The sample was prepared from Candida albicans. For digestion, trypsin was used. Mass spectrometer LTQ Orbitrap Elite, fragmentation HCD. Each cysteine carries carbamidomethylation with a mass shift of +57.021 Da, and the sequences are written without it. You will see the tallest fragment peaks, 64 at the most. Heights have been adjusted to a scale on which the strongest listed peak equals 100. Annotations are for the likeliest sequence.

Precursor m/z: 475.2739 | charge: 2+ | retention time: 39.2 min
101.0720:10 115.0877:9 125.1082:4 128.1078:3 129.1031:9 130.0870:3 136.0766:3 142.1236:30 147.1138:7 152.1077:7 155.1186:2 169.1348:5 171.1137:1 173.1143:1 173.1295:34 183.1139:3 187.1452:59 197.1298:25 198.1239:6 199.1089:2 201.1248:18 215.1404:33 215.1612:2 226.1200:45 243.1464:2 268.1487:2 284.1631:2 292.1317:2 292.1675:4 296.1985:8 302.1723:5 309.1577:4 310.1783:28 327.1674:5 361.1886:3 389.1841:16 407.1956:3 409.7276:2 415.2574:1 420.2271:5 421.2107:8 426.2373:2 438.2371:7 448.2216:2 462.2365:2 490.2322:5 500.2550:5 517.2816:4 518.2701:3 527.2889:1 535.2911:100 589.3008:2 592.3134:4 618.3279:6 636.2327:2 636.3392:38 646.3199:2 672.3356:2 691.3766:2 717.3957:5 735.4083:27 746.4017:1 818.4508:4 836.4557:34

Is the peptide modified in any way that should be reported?
Negative.

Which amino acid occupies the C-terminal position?
Lysine [K].

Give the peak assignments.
{"y1 +K": 147.1138, "y2 +Y": 310.1783, "y3 +Q": 438.2371, "y4 +P": 535.2911, "y4^2+": 268.1487, "y5 +T": 636.3392, "y6 +V": 735.4083, "y7 +T": 836.4557, "b2 +IT": 215.1404, "b4 +VT": 415.2574, "y1-H2O": 129.1031, "y1-NH3": 130.0870, "y2-H2O": 292.1675, "y3-H2O": 420.2271, "y3-NH3": 421.2107, "y4-H2O": 517.2816, "y5-H2O": 618.3279, "y6-H2O": 717.3957, "y7-H2O": 818.4508, "y7-H2O^2+": 409.7276, "b2-H2O": 197.1298, "b3-H2O": 296.1985, "a2": 187.1452, "int(TP-CO)": 171.1137, "int(TV-CO)": 173.1295, "int(TV-H2O)": 183.1139, "int(PQ-CO)": 198.1239, "int(TP)": 199.1089, "int(TV)": 201.1248, "int(PQ)": 226.1200, "int(TVT-H2O)": 284.1631, "int(QY)": 292.1317, "int(TVT)": 302.1723, "int(TPQ-H2O)": 309.1577, "int(TPQ)": 327.1674, "int(PQY)": 389.1841, "int(VTPQ)": 426.2373, "int(TPQY)": 490.2322, "immonium Q": 101.0720, "immonium Y": 136.0766}

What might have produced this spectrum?
ITVTPQYK
Assignment confidence: 0.99

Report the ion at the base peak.
The peak at m/z 535.2911 is the ion y4, which here means the last 4 residues (PQYK), charge 1+.